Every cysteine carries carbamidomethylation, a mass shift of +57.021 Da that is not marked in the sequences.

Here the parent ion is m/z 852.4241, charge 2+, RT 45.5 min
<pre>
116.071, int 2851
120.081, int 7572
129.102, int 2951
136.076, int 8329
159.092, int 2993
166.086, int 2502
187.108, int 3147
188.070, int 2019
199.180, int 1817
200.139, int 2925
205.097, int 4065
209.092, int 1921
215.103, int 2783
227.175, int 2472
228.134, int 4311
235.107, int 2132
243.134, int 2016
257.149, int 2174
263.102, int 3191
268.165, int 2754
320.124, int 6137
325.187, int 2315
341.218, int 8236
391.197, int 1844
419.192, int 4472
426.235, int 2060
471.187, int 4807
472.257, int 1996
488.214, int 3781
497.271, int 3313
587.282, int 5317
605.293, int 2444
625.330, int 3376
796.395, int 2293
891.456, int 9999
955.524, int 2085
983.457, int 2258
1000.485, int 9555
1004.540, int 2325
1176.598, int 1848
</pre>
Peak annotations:
120.081  imm. F
159.092  imm. W
205.097  b2
320.124  b3
391.197  a4
419.192  b4
426.235  int. PVTQ
488.214  b5-H2O
497.271  int. PVTQA
587.282  b6-H2O
605.293  b6
625.330  int. PVTQAQ
983.457  y9-NH3
1000.485  y9
Candidate: GFDVSVVPVTQAQGNW
Assignment confidence: high, 90%
Modified residues: none; Formula: C77H114N20O24; Calculated mass: 1702.8315 Da; Precursor error: +1.3 ppm; Share of listed intensity explained: 41%; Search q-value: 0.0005; Measured neutral mass: 1702.834 Da; Cleavage: one end was not made by the enzyme; Residues the ladder does not order: G1-F2, S5-V6, P8-W16

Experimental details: Organism of origin: Legionella pneumophila. Proteolytic enzyme: trypsin. Peptides were fragmented with HCD and the spectra were recorded on Q Exactive.